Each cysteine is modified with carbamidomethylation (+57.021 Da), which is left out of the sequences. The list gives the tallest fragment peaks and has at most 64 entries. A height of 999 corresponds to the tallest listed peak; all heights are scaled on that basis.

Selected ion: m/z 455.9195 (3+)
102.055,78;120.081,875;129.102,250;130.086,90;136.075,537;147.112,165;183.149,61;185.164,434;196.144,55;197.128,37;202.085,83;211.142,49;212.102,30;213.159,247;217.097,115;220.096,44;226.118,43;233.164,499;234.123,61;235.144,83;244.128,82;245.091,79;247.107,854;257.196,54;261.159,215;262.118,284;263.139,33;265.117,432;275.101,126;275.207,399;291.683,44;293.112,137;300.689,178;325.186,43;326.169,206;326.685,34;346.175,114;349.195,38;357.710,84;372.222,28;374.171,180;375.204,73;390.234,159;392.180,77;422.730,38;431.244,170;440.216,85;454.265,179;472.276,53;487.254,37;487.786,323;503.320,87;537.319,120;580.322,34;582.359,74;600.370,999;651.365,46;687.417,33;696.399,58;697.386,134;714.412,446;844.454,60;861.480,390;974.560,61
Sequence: EYVLFNPLDKK
Match confidence: 0.99
Modifications: none | Mass error: +2.0 ppm | Intensity explained: 86%
Fragment assignments: 147.112 = y1 | 275.207 = y2 | 390.234 = y3 | 503.320 = y4 | 600.370 = y5 | 300.689 = y5^2 | 714.412 = y6 | 357.710 = y6^2 | 861.480 = y7 | 431.244 = y7^2 | 974.560 = y8 | 487.786 = y8^2 | 537.319 = y9^2 | 293.112 = b2 | 392.180 = b3 | 129.102 = y1-H2O | 130.086 = y1-NH3 | 257.196 = y2-H2O | 372.222 = y3-H2O | 582.359 = y5-H2O | 291.683 = y5-H2O^2 | 696.399 = y6-H2O | 697.386 = y6-NH3 | 349.195 = y6-NH3^2 | 844.454 = y7-NH3 | 422.730 = y7-NH3^2 | 275.101 = b2-H2O | 374.171 = b3-H2O | 487.254 = b4-H2O | 102.055 = a1 | 265.117 = a2 | 183.149 = internal PL-CO | 185.164 = internal VL-CO | 211.142 = internal PL | 212.102 = internal NP | 213.159 = internal VL | 233.164 = internal LF-CO | 234.123 = internal FN-CO | 235.144 = internal YV-CO | 244.128 = internal DK | 261.159 = internal LF | 262.118 = internal FN | 263.139 = internal YV | 325.186 = internal NPL | 326.169 = internal PLD | 375.204 = internal LFN | 440.216 = internal NPLD | 454.265 = internal PLDK | 120.081 = immonium F | 136.075 = immonium Y

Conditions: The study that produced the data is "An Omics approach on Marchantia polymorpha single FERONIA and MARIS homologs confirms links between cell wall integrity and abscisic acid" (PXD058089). The sample was obtained from Marchantia polymorpha. Experimental condition: run type: fraction series; material: thallus with rhizoids; pooled conditions: Tak-1, Tak-2, Mpfer-1, Mpmri-1; extract: strong cation exchange fractionation; fraction: SCX fraction 8. The proteins had been digested by trypsin. Setup: Q Exactive Plus, HCD.